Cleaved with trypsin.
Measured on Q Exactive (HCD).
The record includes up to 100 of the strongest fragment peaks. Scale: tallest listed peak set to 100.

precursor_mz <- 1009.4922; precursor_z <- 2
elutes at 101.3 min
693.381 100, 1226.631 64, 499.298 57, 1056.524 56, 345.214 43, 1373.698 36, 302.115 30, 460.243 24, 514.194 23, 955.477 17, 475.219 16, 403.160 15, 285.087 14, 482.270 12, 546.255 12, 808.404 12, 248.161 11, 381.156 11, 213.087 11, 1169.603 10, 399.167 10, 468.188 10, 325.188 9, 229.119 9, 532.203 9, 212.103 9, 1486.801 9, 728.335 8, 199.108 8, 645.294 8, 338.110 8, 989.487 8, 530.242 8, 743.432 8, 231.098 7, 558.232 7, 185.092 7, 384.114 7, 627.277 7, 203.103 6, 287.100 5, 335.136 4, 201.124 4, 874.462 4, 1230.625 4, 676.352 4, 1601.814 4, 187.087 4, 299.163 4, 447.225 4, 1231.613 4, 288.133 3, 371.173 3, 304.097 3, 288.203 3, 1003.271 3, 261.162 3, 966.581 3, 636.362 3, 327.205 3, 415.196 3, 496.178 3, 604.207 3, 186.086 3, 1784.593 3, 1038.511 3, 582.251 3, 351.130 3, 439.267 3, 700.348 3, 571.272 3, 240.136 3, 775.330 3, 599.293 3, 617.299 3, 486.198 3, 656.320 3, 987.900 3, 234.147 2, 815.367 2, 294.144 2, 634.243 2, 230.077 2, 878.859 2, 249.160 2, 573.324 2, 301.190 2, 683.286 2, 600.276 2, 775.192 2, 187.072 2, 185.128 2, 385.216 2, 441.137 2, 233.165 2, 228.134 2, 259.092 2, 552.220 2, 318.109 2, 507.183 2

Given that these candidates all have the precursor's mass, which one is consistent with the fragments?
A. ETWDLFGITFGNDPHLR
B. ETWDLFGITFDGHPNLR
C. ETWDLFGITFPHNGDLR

B, namely ETWDLFGITFDGHPNLR.

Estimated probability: 99%
Peak labels:
201.12 → internal DL-CO
203.10 → a2
212.10 → internal PN
213.09 → b2-H2O
228.13 → internal NL
229.12 → internal DL
231.10 → b2
233.17 → internal LF-CO
261.16 → internal LF
288.13 → internal TW
288.20 → y2
302.12 → internal WD
325.19 → internal PNL
385.22 → y3-NH3
399.17 → b3-H2O
403.16 → internal TWD
415.20 → internal WDL
482.27 → y4-NH3
499.30 → y4
514.19 → b4-H2O
532.20 → b4
617.30 → a5
627.28 → b5-H2O
636.36 → y5
645.29 → b5
676.35 → y6-NH3
693.38 → y6
808.40 → y7
955.48 → y8
1038.51 → y9-H2O
1056.52 → y9
1169.60 → y10
1226.63 → y11
1373.70 → y12
1486.80 → y13
1601.81 → y14